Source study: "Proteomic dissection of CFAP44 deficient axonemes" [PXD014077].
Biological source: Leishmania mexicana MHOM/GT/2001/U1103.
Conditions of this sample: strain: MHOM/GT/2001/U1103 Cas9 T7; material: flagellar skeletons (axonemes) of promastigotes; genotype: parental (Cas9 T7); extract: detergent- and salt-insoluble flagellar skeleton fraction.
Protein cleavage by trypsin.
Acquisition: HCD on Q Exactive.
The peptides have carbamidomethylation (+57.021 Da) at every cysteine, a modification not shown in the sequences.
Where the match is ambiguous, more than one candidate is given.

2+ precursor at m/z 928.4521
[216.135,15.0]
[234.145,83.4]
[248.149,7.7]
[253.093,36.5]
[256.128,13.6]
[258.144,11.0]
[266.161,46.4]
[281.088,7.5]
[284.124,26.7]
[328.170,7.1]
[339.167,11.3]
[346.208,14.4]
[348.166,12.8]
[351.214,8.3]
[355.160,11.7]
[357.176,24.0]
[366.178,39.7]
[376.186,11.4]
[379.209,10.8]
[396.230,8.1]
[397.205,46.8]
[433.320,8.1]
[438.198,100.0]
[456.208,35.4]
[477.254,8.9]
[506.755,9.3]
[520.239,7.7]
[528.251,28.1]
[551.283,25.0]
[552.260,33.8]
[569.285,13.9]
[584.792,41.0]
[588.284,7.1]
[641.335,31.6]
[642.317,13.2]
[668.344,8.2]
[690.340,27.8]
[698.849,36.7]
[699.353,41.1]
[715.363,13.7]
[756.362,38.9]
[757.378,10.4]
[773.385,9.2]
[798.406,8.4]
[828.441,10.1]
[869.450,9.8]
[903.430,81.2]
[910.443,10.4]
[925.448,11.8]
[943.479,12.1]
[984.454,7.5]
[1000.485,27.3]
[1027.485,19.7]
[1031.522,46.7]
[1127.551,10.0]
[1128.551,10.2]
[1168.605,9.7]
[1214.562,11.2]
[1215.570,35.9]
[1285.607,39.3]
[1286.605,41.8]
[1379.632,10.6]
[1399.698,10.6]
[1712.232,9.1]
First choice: AGLHQHAIDCYIMAQK
Assignment confidence: fairly high
Matched intensity: 12%
Bond coverage: 7 of 15
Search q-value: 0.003
From protein: Clathrin heavy chain (LMXM_36_1630, E9AST4)
Protein positions: 627-642
Stretches of unproven order: A1-H4, Q5-A7, Y11-I12, A14-K16
Interpreted peaks:
- 346.21: y3
- 477.25: y4
- 379.21: b4
- 715.36: b7
- 828.44: b8
- 943.48: b9
- 552.26: b10²⁺
- 1379.63: b12
- 690.34: b12²⁺
- 258.14: y2-NH3
- 925.45: b9-H2O
- 351.21: a4